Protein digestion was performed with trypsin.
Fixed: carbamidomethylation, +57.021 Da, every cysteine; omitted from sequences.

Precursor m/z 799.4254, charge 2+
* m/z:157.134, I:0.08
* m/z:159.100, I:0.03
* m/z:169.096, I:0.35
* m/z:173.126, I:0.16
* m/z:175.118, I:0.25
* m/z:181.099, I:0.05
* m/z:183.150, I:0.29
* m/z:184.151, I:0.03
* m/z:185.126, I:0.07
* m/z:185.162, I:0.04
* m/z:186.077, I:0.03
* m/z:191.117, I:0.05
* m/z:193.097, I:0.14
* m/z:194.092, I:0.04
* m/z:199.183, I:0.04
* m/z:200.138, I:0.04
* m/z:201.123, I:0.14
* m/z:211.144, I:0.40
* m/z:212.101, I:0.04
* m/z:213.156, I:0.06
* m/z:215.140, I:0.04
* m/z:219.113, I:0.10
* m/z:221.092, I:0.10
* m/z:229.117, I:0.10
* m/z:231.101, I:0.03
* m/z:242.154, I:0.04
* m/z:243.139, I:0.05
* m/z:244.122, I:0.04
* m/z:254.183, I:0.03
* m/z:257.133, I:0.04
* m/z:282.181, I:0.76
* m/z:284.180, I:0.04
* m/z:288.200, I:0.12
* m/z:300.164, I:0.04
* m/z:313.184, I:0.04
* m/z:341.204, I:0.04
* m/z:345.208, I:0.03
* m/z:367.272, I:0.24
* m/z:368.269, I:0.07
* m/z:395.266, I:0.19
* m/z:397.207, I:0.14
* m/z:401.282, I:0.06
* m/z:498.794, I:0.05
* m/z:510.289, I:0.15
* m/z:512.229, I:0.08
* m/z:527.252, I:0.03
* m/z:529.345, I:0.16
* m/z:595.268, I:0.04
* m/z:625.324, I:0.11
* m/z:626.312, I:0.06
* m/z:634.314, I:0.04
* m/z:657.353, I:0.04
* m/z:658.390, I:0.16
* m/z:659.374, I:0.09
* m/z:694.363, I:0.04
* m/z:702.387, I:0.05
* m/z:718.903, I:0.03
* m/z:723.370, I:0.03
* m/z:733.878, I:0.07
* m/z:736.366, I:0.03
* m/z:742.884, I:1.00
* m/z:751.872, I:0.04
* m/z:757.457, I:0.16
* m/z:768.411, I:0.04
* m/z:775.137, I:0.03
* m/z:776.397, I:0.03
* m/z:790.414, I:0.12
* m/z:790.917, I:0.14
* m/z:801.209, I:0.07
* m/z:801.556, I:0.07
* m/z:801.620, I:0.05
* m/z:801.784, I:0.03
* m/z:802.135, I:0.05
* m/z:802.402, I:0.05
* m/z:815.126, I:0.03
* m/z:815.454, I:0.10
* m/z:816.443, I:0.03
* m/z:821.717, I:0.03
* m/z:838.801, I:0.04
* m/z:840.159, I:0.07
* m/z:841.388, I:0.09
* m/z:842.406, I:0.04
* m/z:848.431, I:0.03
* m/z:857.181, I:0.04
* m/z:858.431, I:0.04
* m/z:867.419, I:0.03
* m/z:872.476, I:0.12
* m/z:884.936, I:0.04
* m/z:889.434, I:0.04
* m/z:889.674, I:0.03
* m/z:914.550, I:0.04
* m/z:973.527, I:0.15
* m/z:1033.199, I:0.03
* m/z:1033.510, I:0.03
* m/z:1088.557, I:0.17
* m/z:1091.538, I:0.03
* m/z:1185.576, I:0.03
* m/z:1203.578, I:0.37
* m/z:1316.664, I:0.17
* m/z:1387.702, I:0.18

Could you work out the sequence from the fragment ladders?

From precursor m/z 799.4254 and charge 2+, the neutral mass comes to 1596.836 Da.

From a start of water plus a proton (19.018), the y ions read from the C-terminal end:
y1 175.118: +156.100 = R
y2 288.200: +113.082 = L/I
y3 401.282: +113.082 = L/I
y4 529.345: +128.063 = Q
y5 658.390: +129.045 = E
y6 757.457: +99.067 = V
y7 872.476: +115.019 = D
y8 973.527: +101.051 = T
y9 1088.557: +115.030 = D
y10 1203.578: +115.021 = D
y11 1316.664: +113.086 = L/I
y12 1387.702: +71.038 = A
Subtract the last y ion from the whole peptide (MH+): 210.14 = a gap consistent with L/I + P

b series, N-terminal end first, starting from the mass of a proton (1.007):
b2 211.144: +210.137 = a gap consistent with L/I + P
b3 282.181: +71.037 = A
b4 395.266: +113.085 = L/I
b5 510.289: +115.023 = D
b6 625.324: +115.035 = D
b8 841.388: +216.064 = a gap consistent with D + T, or E + S

Reading, N- to C-terminus: [210.137 Da]ALDDTDVEQLLR (unresolved stretches are given as masses). I and L are not distinguished.

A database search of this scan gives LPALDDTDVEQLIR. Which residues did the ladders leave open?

Gap 210.137 -> LP (210.137)
Its calculated mass is 1596.836 Da, and the precursor gives 1596.836.

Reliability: 0.99
Fragment ions: 157.13 -> int(AL-CO); 169.10 -> int(PA); 175.12 -> y1; 183.15 -> a2; 185.13 -> int(AL); 201.12 -> int(LD-CO); 211.14 -> b2; 229.12 -> int(LD); 254.18 -> a3; 282.18 -> b3; 288.20 -> y2; 367.27 -> a4; 395.27 -> b4; 397.21 -> int(PALD); 401.28 -> y3; 510.29 -> b5; 529.35 -> y4; 625.32 -> b6; 658.39 -> y5; 694.36 -> y12^2; 733.88 -> y13-H2O^2; 742.88 -> y13^2; 757.46 -> y6; 790.41 -> precursor-H2O^2; 790.92 -> precursor-NH3^2; 841.39 -> b8; 872.48 -> y7; 973.53 -> y8; 1088.56 -> y9; 1185.58 -> y10-H2O; 1203.58 -> y10; 1316.66 -> y11; 1387.70 -> y12